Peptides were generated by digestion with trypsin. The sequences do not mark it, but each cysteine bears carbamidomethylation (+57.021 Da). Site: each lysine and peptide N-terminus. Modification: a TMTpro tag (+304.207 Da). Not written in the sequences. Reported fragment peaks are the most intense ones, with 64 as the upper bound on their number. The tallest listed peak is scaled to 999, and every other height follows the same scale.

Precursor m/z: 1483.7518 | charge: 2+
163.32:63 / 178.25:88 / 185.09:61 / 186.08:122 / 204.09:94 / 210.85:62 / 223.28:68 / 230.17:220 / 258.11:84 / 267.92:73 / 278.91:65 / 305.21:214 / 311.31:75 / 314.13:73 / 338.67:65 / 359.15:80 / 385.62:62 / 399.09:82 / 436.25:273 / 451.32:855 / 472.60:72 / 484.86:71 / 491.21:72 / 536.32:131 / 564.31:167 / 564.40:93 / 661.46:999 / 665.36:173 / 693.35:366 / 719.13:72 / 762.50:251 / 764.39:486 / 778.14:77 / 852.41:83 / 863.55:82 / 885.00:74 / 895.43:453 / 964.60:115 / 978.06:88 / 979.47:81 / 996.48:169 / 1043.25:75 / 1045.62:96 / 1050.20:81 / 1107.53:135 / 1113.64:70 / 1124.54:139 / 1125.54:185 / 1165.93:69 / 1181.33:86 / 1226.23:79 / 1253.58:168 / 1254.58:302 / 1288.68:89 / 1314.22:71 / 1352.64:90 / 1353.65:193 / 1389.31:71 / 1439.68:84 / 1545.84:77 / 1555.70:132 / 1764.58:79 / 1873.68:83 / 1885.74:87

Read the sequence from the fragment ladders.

The precursor sits at m/z 1483.7518 with charge 2+, so the neutral mass is 2965.489 Da.

y ions, from the C-terminus, starting at water plus a proton (19.018):
y1 451.32: +432.30 = K(+304.21)
y2 564.40: +113.08 = L/I
y3 661.46: +97.06 = P
y4 762.50: +101.04 = T
y5 863.55: +101.05 = T
y6 964.60: +101.05 = T
Step from the final y ion to the whole peptide (MH+): 2001.90 = residues left unassigned

b series, reading in from the N-terminus, initial value a proton (1.007):
b1 436.25: +435.24 = M with the terminal +304.21
b2 564.31: +128.06 = Q
b3 693.35: +129.04 = E
b4 764.39: +71.04 = A
b5 895.43: +131.04 = M
b6 996.48: +101.05 = T
b7 1124.54: +128.06 = Q
b8 1253.58: +129.04 = E
b9 1352.64: +99.06 = V
b10 1439.68: +87.04 = S

The complement of y 964.60 lies 563.22 from b 1439.68: residues left unassigned

What the steps support is MQEAMTQEVS[563.22]TTTPLK; they leave the rest open. L = Leu or Ile.

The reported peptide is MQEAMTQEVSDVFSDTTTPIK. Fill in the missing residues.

563.22: DVFSD, 563.223 by calculation
Peptide mass: 2965.491 Da (calculated).

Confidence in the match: 0.99
Matched peaks: 451.32 [y1]; 564.40 [y2]; 661.46 [y3]; 762.50 [y4]; 863.55 [y5]; 964.60 [y6]; 436.25 [b1]; 564.31 [b2]; 693.35 [b3]; 764.39 [b4]; 895.43 [b5]; 996.48 [b6]; 1124.54 [b7]; 1253.58 [b8]; 1352.64 [b9]; 1439.68 [b10]; 536.32 [a2]; 665.36 [a3]; 258.11 [int QE]; 359.15 [int TQE]; 305.21 [whole tag]; 1125.54 [b7 13C]